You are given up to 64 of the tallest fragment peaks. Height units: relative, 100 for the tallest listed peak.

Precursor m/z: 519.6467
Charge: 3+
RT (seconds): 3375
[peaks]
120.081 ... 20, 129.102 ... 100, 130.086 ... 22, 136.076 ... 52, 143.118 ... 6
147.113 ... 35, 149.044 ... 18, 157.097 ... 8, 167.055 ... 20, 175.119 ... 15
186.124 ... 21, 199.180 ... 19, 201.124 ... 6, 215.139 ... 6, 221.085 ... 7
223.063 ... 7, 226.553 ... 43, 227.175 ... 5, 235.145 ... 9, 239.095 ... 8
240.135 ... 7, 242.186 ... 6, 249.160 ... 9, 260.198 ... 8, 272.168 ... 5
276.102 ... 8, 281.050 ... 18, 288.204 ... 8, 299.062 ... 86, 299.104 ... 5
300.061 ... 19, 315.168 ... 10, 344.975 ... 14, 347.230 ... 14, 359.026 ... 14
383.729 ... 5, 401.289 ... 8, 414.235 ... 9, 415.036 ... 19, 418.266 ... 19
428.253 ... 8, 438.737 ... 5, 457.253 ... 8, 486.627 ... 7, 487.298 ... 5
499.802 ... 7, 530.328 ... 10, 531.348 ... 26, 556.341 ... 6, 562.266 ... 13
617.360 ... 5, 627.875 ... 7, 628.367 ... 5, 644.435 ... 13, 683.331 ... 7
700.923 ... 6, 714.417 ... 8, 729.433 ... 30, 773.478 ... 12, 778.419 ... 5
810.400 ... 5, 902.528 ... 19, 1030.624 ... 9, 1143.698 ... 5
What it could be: {"VGKELKEEILASLK": "99%"}
Mods: none | Calculated monoisotopic mass: 1555.9185 Da | Error: -0.2 ppm | Bonds covered: 12 of 13 | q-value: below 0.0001 | Taxon: Fervidobacterium pennivorans | Observed mass: 1555.918 Da | Order not shown by the fragments: K3-E4
Labelled peaks:
- 129.102: a2
- 130.086: y1-NH3
- 147.113: y1
- 157.097: b2
- 201.124: y4-NH3^2+
- 242.186: y2-H2O
- 260.198: y2
- 315.168: int. GKE
- 347.230: y3
- 383.729: b7-H2O^2+
- 414.235: b4
- 418.266: y4
- 428.253: int. GKEL
- 457.253: b8^2+
- 486.627: y13^3+
- 531.348: y5
- 627.875: y11-H2O^2+
- 628.367: y11-NH3^2+
- 644.435: y6
- 700.923: y12^2+
- 729.433: y13^2+
- 773.478: y7
- 902.528: y8
- 1030.624: y9
- 1143.698: y10

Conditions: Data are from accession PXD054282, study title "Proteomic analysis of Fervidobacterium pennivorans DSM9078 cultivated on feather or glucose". Taxon: Fervidobacterium pennivorans DSM 9078. The sample: strain: DSM 9078; genome: CP003260. The peptides come from proteins digested with trypsin. Instrument = Orbitrap Exploris 480.